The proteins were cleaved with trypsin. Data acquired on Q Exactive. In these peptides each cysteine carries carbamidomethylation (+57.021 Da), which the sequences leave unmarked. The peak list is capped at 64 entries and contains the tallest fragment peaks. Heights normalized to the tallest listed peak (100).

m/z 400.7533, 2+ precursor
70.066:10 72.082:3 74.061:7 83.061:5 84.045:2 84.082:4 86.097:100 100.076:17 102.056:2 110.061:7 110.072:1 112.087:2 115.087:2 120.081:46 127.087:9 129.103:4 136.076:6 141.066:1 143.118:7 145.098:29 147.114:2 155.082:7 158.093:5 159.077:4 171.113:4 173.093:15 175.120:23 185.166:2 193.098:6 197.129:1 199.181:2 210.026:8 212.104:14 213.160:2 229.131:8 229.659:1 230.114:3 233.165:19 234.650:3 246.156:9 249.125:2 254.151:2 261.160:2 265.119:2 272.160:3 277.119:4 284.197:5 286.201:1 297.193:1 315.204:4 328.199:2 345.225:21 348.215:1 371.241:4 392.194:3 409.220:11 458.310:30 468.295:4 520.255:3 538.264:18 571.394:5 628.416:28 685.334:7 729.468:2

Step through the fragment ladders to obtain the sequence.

The precursor at m/z 400.7533 with charge 2+ has a neutral mass of 799.492 Da.

Reading the y ions from the C-terminus, with water plus a proton (19.018) as the start:
y1 175.120: +156.102 = R
y2 246.156: +71.036 = A
y3 345.225: +99.069 = V
y4 458.310: +113.085 = L/I
y5 571.394: +113.084 = L/I
y6 628.416: +57.022 = G
y7 729.468: +101.052 = T
Spacing between the final y ion and MH+: 71.03 = A

b ladder as read from the N-terminus, with a proton (1.007) as the base:
b2 173.093: +172.086 = a gap (could be A + T, in either order)
b3 230.114: +57.021 = G

Peptide matched to the spectrum: ATGLLVAR, computed mass 799.492 Da. The masses do not tell L from I, so that choice is not read from the ladders.

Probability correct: 0.99
Fragment matches:
72.082: imm. V
74.061: imm. T
86.097: imm. L/I
112.087: imm. R-NH3
141.066: int. TG-H2O
143.118: int. GL-CO
145.098: a2
155.082: b2-H2O
158.093: y1-NH3
159.077: int. TG
171.113: int. GL
173.093: b2
175.120: y1
185.166: int. LV-CO
212.104: b3-H2O
213.160: int. LV
229.131: y2-NH3
229.659: y4^2+
230.114: b3
246.156: y2
254.151: int. TGL-H2O
272.160: int. TGL
284.197: int. GLL
286.201: y5^2+
328.199: y3-NH3
345.225: y3
458.310: y4
571.394: y5
628.416: y6
729.468: y7